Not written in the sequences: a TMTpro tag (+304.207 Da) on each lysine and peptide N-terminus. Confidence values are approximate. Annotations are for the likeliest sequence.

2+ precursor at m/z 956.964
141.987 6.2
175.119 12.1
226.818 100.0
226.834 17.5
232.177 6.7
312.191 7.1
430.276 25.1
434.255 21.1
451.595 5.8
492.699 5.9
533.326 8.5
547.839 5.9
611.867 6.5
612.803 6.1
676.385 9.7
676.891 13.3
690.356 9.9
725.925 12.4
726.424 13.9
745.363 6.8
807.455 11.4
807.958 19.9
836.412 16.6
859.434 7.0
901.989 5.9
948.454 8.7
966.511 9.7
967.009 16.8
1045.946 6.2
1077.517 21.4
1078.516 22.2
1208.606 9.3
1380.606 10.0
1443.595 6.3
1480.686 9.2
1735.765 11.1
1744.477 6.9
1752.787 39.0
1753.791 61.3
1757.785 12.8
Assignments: 175.12 y1, 430.28 y4, 434.26 b1, 533.33 b2, 836.41 b5, 948.45 parent-NH3++, 1077.52 y9, 1078.52 y9 13C, 1380.61 y12
Rank 1: EVGMDWMSQDLAAR
Estimated probability: 0.90
Other contenders: -
Modified residues: only the fixed ones
Elemental formula: C75[13C]7H130N20[15N]2O26S2
Calculated mass: 1911.9144 Da
Bond coverage: 5 of 13
Measured neutral mass: 1911.913 Da

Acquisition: Proteolysis: trypsin. Run on Orbitrap Fusion Lumos.